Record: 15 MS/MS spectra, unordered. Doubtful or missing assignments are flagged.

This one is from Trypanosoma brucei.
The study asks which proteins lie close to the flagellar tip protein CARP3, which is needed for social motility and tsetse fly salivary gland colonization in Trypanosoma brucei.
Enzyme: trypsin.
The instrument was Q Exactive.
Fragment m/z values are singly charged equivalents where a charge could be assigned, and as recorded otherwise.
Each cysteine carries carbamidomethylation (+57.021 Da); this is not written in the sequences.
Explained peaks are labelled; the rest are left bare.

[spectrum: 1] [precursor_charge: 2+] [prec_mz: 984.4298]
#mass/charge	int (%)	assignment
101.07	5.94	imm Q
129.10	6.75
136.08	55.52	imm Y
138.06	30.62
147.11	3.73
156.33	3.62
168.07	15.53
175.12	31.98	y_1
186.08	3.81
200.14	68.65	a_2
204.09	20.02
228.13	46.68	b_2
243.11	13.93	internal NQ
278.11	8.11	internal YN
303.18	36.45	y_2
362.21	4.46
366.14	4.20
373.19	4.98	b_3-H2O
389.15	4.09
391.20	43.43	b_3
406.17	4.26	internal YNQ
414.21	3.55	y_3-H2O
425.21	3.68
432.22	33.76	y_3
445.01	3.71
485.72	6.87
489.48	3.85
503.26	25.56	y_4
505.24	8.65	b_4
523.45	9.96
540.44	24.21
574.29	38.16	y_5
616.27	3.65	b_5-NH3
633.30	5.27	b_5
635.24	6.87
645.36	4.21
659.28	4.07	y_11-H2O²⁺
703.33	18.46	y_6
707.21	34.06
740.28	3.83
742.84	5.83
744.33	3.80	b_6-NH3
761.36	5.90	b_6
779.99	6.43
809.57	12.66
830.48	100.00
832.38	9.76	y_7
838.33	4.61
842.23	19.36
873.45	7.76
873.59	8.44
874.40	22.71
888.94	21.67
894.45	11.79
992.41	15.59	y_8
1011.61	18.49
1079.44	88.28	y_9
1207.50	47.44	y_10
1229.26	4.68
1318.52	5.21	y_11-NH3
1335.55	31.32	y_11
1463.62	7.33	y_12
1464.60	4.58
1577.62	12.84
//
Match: NLYNQQQSCEEAAEQR (confidence 99%)
Chemical formula: C78H122N26O32S
Matched intensity: 60%
Bond coverage: 14 of 15
Protein match: Eukaryotic translation initiation factor 3 subunit A (Tb07.2F2.320, Q57VK2)
Position in protein: 547-562

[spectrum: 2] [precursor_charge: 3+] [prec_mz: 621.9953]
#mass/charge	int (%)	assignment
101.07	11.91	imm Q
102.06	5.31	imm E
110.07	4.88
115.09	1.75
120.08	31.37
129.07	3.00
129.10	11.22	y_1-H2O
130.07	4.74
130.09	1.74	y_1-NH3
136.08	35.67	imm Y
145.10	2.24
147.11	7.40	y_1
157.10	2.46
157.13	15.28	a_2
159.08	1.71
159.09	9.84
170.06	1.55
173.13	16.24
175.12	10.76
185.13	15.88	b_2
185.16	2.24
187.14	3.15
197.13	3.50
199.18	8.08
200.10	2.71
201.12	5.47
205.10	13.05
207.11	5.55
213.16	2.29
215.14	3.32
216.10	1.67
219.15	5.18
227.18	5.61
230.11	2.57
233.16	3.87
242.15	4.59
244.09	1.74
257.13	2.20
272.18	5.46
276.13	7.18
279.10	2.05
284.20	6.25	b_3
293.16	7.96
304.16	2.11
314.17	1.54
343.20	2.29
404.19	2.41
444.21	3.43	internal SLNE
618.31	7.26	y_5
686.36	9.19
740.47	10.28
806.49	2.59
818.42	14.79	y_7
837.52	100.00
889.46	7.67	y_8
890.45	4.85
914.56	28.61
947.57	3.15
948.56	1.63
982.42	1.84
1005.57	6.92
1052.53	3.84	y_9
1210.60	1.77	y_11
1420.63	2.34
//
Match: ALVLEQSAYASLNEVEK (confidence 99%)
Chemical formula: C82H134N20O29
Matched intensity: 29%
Bond coverage: 8 of 16
Protein match: 1-alkyl-2-acetylglycerophosphocholine esterase (Tb09.211.3650, Q38DE4)
Position in protein: 369-385

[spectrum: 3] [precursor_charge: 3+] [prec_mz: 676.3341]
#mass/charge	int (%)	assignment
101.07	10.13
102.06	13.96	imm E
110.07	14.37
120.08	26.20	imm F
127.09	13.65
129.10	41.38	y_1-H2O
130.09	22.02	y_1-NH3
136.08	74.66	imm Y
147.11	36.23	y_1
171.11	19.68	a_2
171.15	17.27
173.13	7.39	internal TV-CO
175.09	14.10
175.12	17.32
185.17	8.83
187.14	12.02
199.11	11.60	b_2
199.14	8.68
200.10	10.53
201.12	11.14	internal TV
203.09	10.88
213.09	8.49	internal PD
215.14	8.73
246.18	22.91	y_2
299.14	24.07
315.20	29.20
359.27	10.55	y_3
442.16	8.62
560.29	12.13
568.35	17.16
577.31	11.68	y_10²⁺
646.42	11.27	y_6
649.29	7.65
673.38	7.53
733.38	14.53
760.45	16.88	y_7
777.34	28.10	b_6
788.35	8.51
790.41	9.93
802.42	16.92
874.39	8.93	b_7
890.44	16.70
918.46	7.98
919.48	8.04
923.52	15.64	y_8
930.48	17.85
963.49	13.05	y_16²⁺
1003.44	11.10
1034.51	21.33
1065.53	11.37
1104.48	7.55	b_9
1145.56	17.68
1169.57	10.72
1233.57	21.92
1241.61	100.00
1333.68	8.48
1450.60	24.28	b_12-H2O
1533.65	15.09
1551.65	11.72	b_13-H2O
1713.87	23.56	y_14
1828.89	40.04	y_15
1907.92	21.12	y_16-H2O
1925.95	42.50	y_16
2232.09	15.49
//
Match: TPDCRFPTEYNSTVIVK (confidence 99%)
Chemical formula: C89H139N23O29S
Matched intensity: 50%
Bond coverage: 11 of 16
Protein match: Calpain, putative cysteine peptidase, Clan CA, family C2, putative (TB927.1.2120, Q4GZ09)
Position in protein: 703-719

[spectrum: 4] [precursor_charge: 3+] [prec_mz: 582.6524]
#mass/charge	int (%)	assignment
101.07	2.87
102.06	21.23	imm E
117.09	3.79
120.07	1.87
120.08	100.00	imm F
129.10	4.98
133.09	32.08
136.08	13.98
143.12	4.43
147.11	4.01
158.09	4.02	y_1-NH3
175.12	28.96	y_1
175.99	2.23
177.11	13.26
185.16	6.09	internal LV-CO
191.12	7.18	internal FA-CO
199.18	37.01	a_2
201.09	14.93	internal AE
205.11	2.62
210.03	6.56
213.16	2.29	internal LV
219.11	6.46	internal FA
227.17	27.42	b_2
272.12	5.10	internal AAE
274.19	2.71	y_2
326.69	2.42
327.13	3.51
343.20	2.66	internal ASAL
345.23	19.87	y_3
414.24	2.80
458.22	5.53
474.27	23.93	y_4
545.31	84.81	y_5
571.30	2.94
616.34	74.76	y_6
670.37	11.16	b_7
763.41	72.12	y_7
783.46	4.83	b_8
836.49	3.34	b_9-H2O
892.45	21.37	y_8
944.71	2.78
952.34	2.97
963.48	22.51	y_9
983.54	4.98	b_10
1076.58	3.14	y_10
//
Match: LLVDASALAEFAAEAVR (confidence 99%)
Chemical formula: C78H128N20O25
Matched intensity: 84%
Bond coverage: 11 of 16
Protein match: Uncharacterized protein (Tb07.27E10.150, Q57ZJ0)
Position in protein: 407-423

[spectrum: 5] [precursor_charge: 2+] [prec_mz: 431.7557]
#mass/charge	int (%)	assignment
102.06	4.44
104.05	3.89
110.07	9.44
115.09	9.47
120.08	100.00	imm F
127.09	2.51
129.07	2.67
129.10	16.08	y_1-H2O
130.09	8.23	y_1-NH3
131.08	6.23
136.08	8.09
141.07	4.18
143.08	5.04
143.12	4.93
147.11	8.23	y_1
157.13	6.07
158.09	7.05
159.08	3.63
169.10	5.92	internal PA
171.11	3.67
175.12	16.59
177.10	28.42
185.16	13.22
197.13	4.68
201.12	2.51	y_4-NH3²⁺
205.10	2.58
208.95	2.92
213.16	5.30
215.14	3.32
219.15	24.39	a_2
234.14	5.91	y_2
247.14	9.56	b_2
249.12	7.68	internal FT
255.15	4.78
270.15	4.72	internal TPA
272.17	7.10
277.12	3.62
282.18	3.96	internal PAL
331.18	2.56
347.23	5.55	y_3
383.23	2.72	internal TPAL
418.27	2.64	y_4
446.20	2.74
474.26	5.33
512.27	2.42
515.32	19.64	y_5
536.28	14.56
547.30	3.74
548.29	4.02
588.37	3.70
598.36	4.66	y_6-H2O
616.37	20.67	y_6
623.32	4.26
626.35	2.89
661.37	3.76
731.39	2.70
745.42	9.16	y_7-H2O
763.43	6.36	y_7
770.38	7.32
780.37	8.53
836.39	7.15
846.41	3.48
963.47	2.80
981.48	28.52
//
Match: VFTPALSK (confidence 99%)
Chemical formula: C41H67N9O11
Matched intensity: 49%
Bond coverage: 7 of 7
Protein match: Immunodominant antigen, putative (Tb07.5F10.700, Q57UM8)
Position in protein: 478-485

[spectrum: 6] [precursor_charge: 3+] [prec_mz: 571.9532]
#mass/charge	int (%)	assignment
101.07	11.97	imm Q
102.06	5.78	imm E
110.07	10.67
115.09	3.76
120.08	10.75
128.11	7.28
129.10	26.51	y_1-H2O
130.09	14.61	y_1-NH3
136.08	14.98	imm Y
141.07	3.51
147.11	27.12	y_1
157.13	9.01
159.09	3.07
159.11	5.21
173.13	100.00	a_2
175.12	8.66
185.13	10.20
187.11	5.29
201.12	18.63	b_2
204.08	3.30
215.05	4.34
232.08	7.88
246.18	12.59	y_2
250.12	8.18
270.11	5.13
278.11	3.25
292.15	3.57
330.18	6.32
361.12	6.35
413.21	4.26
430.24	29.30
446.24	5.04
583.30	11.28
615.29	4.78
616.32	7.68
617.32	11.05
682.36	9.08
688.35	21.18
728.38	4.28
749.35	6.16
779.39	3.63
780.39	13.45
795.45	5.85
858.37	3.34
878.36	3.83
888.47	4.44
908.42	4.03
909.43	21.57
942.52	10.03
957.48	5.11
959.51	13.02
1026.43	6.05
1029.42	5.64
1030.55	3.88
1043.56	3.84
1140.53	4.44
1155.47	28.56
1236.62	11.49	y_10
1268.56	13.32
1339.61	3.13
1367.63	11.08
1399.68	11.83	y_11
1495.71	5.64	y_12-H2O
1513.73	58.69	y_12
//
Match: TVNYGQERYDEIVK (confidence 90%)
Chemical formula: C75H116N20O26
Matched intensity: 44%
Bond coverage: 5 of 13

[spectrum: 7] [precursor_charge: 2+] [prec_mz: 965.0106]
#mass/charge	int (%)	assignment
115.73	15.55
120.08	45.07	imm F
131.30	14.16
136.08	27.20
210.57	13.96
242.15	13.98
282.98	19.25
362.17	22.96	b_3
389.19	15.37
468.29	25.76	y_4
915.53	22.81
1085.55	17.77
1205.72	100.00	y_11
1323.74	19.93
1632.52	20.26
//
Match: DVFM[Oxidation]SQPVVLDITPPVR (confidence 60%)

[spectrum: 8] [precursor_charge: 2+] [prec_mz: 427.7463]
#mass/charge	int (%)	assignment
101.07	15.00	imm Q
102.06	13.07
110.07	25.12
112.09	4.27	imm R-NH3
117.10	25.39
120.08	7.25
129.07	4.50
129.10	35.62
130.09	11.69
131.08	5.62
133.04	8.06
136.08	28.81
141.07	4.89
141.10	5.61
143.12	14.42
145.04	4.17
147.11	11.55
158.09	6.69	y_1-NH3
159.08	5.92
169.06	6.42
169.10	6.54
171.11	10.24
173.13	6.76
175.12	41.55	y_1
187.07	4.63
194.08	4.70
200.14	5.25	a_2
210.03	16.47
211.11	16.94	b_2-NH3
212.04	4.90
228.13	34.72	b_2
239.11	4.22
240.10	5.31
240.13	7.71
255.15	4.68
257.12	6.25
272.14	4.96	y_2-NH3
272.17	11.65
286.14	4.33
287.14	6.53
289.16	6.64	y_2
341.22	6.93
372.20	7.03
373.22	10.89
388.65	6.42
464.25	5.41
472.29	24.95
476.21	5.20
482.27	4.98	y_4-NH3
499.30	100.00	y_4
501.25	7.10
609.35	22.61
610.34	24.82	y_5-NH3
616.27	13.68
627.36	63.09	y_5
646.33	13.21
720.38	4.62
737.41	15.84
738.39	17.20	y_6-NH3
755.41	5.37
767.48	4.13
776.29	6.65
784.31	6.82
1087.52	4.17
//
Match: VQQPLNR (confidence 99%)
Chemical formula: C36H63N13O11
Matched intensity: 41%
Bond coverage: 4 of 6
Protein match: phosphatidylinositol-3,5-bisphosphate 3-phosphatase (TB927.1.3300, Q4GYP3)
Position in protein: 265-271

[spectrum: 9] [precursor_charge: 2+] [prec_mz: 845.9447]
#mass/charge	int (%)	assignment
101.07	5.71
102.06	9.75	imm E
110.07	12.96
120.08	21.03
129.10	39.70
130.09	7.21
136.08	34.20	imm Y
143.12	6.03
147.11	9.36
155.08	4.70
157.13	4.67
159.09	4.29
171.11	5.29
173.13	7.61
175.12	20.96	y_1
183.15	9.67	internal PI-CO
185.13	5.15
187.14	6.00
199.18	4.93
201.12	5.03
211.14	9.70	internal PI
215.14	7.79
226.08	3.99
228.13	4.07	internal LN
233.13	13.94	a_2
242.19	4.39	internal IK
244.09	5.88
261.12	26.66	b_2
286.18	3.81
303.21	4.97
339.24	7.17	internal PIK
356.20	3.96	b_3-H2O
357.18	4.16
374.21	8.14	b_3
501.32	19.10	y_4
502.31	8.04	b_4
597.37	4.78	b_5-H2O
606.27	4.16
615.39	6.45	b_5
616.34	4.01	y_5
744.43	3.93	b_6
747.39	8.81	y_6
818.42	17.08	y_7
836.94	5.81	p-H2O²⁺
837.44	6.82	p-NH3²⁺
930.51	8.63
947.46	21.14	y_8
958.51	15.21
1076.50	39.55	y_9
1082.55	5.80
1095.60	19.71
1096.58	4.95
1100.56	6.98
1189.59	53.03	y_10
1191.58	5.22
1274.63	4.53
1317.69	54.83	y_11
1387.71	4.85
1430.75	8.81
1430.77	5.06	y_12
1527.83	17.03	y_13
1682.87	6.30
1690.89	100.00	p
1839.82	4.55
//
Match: YPIKLEEAMDVLNR (confidence 99%)
Chemical formula: C75H123N19O23S
Matched intensity: 65%
Bond coverage: 11 of 13
Protein match: Inosine-5'-monophosphate dehydrogenase (P50098)
Position in protein: 184-197

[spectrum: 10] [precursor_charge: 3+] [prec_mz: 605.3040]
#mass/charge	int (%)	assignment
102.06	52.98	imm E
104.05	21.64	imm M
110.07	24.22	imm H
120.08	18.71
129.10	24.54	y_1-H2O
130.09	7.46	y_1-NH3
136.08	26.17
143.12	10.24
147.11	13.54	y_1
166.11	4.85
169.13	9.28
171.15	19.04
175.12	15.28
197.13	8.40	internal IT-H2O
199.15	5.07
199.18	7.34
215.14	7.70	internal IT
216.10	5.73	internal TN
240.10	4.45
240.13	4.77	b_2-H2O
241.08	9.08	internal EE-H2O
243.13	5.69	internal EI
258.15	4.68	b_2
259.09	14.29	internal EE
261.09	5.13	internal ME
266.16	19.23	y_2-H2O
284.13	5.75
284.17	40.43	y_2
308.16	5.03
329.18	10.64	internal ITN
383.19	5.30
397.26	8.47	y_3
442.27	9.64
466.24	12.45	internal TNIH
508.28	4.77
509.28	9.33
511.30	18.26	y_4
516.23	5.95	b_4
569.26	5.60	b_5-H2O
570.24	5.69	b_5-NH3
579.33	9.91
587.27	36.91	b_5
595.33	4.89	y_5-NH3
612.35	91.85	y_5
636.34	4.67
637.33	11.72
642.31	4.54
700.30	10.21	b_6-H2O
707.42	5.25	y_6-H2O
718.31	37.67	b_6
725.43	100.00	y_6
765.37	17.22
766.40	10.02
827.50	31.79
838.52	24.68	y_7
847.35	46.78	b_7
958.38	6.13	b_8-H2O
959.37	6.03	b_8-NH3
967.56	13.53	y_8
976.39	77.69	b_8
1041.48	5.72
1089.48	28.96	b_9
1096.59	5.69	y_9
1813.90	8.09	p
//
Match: KEEEAMEEIITNIHK (confidence 99%)
Chemical formula: C77H128N20O28S
Matched intensity: 77%
Bond coverage: 12 of 14
Protein match: CCT-theta (Tb10.6k15.2330, Q38AE5)
Position in protein: 266-280

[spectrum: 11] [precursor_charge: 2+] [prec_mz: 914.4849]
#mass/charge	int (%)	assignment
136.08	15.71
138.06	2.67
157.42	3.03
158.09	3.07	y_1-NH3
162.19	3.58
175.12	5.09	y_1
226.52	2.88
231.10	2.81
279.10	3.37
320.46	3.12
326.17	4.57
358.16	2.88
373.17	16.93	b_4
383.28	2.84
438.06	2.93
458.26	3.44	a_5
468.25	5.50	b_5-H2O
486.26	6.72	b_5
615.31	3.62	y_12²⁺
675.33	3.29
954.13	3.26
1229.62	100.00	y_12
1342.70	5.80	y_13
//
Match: DSIGLLPASGTQQNALSR (confidence 60%)

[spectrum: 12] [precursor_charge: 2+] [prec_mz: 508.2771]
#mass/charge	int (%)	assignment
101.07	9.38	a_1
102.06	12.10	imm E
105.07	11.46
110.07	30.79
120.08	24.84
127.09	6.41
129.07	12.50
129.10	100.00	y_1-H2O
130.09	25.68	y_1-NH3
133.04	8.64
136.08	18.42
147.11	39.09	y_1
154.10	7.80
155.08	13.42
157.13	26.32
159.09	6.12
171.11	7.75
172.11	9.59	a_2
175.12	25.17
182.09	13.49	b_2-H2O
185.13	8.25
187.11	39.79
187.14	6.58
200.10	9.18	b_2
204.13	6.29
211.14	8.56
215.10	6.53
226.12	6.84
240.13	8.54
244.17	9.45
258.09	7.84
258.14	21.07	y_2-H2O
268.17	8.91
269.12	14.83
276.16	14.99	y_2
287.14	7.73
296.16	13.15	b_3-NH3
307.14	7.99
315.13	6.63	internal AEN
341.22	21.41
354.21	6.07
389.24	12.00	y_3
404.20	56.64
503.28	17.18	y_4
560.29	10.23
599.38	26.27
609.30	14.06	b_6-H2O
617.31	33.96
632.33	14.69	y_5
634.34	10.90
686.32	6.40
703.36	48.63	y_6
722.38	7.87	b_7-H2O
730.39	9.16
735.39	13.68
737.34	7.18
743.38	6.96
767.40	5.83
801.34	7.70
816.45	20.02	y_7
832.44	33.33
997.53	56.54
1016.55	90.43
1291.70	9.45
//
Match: QAIAENLEK (confidence 90%)
Chemical formula: C43H74N12O16
Matched intensity: 35%
Bond coverage: 7 of 8
Protein match: Kinesin-like protein (Tb08.26A17.630, Q57XC6)
Position in protein: 522-530

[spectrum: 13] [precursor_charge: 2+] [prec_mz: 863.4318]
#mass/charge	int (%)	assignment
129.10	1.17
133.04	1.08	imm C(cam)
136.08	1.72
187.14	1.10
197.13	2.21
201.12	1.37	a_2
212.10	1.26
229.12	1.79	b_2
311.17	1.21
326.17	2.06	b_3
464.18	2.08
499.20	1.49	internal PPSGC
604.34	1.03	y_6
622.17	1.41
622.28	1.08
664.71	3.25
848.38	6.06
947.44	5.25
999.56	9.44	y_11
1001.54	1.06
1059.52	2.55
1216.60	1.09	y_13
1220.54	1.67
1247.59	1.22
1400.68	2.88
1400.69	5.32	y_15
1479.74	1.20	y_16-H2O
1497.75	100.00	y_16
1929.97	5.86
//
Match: VEPPSGCPAGAVGGTLTR (confidence 90%)
Chemical formula: C72H120N22O25S
Matched intensity: 75%
Bond coverage: 5 of 17
Protein match: Acetyl-CoA carboxylase, putative (Tb08.10K10.720, Q57YR7)
Position in protein: 1366-1383

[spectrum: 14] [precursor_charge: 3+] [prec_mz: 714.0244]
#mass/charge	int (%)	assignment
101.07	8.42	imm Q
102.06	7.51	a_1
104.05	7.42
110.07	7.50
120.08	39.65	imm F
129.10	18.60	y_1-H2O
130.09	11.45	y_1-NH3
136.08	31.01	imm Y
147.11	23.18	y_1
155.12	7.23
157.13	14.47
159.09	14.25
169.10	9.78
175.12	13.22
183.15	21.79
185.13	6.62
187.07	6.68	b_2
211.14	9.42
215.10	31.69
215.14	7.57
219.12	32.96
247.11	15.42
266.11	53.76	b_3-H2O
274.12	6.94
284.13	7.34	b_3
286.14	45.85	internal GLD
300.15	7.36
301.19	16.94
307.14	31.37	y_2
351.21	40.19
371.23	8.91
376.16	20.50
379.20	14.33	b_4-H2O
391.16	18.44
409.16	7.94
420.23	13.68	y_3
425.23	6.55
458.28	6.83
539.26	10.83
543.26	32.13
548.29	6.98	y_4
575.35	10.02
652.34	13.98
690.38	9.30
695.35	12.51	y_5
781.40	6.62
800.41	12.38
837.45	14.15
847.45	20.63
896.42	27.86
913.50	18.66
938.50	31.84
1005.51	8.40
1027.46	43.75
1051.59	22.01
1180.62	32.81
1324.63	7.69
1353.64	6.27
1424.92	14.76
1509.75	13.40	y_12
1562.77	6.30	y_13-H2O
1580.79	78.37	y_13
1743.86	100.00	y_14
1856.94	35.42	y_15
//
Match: EGPLYARPGLDEFFQLCK (confidence 99%)
Chemical formula: C98H146N24O28S
Matched intensity: 45%
Bond coverage: 10 of 17
Protein match: Mitochondrial import inner membrane translocase subunit TIM50 (Tb10.70.3070, Q38BI2)
Position in protein: 69-86

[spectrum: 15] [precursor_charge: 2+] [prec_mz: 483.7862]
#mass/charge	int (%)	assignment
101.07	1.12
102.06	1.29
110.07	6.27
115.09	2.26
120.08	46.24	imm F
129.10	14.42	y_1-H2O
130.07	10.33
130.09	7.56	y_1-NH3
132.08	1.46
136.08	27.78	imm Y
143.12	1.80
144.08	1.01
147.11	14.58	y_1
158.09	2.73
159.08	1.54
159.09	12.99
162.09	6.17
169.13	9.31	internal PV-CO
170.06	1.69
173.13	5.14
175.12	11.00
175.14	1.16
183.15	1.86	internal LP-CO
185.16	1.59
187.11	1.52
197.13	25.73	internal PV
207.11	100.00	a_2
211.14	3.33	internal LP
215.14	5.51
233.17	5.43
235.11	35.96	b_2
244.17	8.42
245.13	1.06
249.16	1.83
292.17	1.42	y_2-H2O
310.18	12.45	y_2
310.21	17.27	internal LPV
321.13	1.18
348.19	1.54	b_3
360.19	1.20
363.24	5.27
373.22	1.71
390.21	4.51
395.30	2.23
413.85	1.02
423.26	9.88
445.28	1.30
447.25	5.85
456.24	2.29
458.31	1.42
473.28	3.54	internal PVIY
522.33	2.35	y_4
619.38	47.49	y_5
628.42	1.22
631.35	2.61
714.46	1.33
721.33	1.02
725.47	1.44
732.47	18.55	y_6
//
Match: SFLPVIYK (confidence 99%)
Chemical formula: C49H75N9O11
Matched intensity: 74%
Bond coverage: 5 of 7
Protein match: Cilia- and flagella-associated protein 61 N-terminal domain-containing protein (Tb07.27M11.570, Q57WR9)
Position in protein: 344-351